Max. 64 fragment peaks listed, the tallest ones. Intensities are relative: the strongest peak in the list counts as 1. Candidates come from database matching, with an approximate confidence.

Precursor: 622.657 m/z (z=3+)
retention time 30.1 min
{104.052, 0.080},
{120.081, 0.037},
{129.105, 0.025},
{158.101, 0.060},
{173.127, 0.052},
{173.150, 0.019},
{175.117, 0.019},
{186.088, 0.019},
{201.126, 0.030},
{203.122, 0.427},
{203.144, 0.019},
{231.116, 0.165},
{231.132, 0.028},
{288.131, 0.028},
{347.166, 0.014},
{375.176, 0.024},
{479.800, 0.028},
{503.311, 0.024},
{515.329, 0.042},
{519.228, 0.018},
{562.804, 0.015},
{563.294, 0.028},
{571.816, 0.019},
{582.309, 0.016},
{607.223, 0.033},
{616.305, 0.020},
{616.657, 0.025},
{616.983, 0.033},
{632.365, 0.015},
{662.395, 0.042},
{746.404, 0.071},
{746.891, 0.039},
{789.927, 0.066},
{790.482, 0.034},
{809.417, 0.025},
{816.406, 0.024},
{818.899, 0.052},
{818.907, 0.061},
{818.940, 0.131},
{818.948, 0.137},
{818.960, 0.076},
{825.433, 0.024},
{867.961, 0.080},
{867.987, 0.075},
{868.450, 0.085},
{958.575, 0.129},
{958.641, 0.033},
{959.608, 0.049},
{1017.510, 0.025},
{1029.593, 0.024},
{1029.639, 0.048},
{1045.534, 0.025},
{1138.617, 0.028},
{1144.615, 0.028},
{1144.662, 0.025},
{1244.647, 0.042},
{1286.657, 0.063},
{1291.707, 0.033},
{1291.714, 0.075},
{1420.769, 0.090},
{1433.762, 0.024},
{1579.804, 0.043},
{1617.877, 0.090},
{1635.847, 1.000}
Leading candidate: MVGSAEFDAPAKFQIVR
Posterior probability: 99%
PTMs: none
Theoretical neutral mass: 1864.9506 Da
Bonds covered: 13 of 16
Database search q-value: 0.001
Protein: Dyp-type peroxidase family protein (T265_07809, A0A075AAE2)
Location: 174-190
Neutral mass: 1864.949 Da
Residues the ladder does not order: P10-A11, Q14-V16
Identified fragments: y1 +R (175.117), y4 +QIV (515.329), y5 +F (662.395), y6 +K (790.482), y8 +PA (958.575), y8++ (479.800), y9 +A (1029.639), y10 +D (1144.662), y11 +F (1291.714), y12 +E (1420.769), y13++ +A (746.404), y14++ +S (789.927), y15 +G (1635.847), y16++ +V (867.961), b2 +MV (231.116), b4 +GS (375.176), y15-H2O++ (809.417), a2 (203.122), parent-H2O+++ (616.657), parent-NH3+++ (616.983), imm M (104.052), imm F (120.081)

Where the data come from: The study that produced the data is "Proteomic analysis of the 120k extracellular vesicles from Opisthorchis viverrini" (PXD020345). The sample originates from Opisthorchis viverrini. Experimental condition: material: 120k extracellular vesicles from adult worm excretory/secretory products; medium: RPMI 1640 with 1% glucose; extract: surface peptides (trypsin shaving). Proteolysis was carried out with trypsin. Run on TripleTOF 6600.